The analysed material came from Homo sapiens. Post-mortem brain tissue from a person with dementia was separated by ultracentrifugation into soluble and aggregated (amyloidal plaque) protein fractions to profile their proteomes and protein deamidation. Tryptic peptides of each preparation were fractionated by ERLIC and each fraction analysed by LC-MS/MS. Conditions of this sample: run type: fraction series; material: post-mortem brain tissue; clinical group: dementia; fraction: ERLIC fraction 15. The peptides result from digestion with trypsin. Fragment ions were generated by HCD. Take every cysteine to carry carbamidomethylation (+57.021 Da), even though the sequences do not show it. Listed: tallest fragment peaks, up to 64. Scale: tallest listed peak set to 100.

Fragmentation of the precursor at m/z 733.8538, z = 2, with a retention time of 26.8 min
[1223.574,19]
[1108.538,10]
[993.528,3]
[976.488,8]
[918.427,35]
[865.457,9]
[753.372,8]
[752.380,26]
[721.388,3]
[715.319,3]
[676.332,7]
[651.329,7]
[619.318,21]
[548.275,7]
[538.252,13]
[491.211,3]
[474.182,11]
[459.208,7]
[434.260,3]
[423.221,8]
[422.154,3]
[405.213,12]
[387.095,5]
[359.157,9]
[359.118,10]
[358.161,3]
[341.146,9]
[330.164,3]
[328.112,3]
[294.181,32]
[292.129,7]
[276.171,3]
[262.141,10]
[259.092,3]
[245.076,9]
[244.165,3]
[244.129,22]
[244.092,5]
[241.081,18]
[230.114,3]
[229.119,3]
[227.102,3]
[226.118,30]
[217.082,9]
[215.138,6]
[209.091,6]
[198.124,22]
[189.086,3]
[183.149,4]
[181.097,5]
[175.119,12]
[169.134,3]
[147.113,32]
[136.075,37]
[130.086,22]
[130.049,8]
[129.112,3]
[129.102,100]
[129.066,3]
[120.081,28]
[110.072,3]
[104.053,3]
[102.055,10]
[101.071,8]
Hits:
  N[+0.9840]KDDQITLDEFK: confident
Chemical formula: C63H99N15O25
Monoisotopic mass: 1465.6937 Da
Matched intensity: 67%
Backbone bonds with an ion: 11 of 11
Organism: Homo sapiens
Peak labels: Imm-Q = 101.071, Imm-E = 102.055, Imm-F = 120.081, y1-H2O = 129.102, y1-NH3 = 130.086, y1 = 147.113, internal-IT = 215.138, internal-DE-CO = 217.082, b2-H2O = 226.118, b2-NH3 = 227.102, internal-LD = 229.119, internal-DQ = 244.092, b2 = 244.129, internal-DE = 245.076, y2-H2O = 276.171, y2 = 294.181, internal-TLD = 330.164, b3-H2O = 341.146, b6^2+ = 358.161, internal-DDQ = 359.118, b3 = 359.157, y3-H2O = 405.213, y3 = 423.221, internal-TLDE = 459.208, b4 = 474.182, y4 = 538.252, y5 = 651.329, y11^2+ = 676.332, b6 = 715.319, y6 = 752.380, y7 = 865.457, y8-NH3 = 976.488, y8 = 993.528, y9 = 1108.538, y10 = 1223.574